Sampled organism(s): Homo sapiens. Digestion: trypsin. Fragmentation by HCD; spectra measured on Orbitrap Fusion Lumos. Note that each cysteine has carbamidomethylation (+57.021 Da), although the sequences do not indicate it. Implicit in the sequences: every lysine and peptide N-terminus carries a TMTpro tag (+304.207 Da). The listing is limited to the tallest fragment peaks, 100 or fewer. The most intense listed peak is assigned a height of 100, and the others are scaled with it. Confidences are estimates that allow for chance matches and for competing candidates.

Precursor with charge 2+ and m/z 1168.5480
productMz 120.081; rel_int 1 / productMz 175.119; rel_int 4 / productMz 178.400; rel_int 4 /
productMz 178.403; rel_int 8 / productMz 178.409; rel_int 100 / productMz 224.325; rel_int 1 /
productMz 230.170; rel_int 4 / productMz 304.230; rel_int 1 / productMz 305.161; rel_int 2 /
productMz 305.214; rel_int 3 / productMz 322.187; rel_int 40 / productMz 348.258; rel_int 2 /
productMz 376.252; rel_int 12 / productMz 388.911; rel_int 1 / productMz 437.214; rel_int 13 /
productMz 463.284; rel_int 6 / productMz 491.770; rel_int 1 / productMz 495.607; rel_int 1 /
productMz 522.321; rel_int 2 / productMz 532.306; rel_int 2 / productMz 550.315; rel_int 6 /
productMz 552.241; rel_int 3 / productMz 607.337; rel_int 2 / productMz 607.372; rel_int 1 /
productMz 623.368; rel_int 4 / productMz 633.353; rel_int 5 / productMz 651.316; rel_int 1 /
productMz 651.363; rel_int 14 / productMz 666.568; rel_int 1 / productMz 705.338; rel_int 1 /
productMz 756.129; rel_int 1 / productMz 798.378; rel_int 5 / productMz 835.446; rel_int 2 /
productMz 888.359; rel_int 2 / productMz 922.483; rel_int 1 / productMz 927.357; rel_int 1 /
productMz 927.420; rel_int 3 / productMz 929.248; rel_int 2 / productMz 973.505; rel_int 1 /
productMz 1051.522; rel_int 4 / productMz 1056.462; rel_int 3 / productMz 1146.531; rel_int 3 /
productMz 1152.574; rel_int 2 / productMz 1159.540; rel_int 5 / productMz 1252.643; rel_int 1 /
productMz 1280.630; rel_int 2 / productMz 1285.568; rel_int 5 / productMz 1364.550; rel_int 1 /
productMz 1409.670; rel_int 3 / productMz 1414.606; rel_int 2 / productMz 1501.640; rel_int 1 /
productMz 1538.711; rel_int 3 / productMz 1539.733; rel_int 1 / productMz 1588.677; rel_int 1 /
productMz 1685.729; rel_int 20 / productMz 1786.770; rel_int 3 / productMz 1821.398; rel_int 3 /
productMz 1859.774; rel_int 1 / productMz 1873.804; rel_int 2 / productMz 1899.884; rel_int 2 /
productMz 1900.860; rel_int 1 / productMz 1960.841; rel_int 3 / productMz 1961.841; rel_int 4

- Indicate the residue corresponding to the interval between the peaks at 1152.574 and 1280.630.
  The observed gap, 128.056, agrees with the residue mass of glutamine (Q), 128.059.

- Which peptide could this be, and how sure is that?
  ASSTPSSETQEEFVDDFR - 0.99

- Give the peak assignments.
  322.187 → y2
1685.729 → y14
651.363 → b4
437.214 → y3
376.252 → b1
550.315 → b3
463.284 → b2
1159.540 → prec-H2O²⁺
1285.568 → y10
633.353 → b4-H2O
798.378 → y6
1961.841 → y17 isotope
175.119 → y1
1051.522 → b8
623.368 → a4
927.420 → y7
1960.841 → y17
1538.711 → b12
552.241 → y4
1056.462 → y8
305.214 → tag ion
1786.770 → y15
1409.670 → b11
1873.804 → y16
1899.884 → b15
305.161 → y2-NH3
835.446 → b6
348.258 → a1
1280.630 → b10
1152.574 → b9
1414.606 → y11
532.306 → b3-H2O
522.321 → a3
1501.640 → y12
1588.677 → y13
120.081 → imm. F
922.483 → b7

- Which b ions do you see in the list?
  b1, b2, b3, b4, b6, b7, b8, b9, b10, b11, b12 and b15.

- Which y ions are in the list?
  y1, y2, y3, y4, y6, y7, y8, y10, y11, y12, y13, y14, y15, y16 and y17.